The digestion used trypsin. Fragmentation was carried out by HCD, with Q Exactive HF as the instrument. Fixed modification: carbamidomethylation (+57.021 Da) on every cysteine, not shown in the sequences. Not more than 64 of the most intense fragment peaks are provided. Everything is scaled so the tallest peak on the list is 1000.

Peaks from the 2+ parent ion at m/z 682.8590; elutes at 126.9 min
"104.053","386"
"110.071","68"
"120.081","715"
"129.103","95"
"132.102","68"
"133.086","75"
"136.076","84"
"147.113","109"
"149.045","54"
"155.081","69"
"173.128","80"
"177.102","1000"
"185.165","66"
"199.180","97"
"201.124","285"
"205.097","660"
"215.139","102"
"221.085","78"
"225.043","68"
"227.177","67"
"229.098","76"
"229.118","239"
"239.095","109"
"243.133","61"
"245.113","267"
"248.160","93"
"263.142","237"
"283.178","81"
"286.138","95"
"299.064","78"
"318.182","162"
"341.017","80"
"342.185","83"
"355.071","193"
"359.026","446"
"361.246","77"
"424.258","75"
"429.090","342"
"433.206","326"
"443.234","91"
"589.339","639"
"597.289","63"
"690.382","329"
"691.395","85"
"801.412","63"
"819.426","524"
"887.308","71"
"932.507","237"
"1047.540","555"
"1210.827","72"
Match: GFIDIETPMLTK
Est. probability: 99%
Molecular formula: C62H101N13O19S
Precursor mass error: -1.7 ppm
Cleavages seen: 9 of 11
Observed mass: 1363.703 Da
Order not fixed by the main ion series: G1-F2, P8-M9
Assignments:
177.10  a2
120.08  imm F
205.10  b2
589.34  y5
1047.54  y9
819.43  y7
104.05  imm M
690.38  y6
433.21  b4
201.12  internal ID-CO
229.12  internal ID
932.51  y8
318.18  b3
147.11  y1
215.14  internal LT
129.10  y1-H2O
248.16  y2
443.23  internal TPML
342.19  internal PML
361.25  y3
801.41  y7-H2O
243.13  internal IE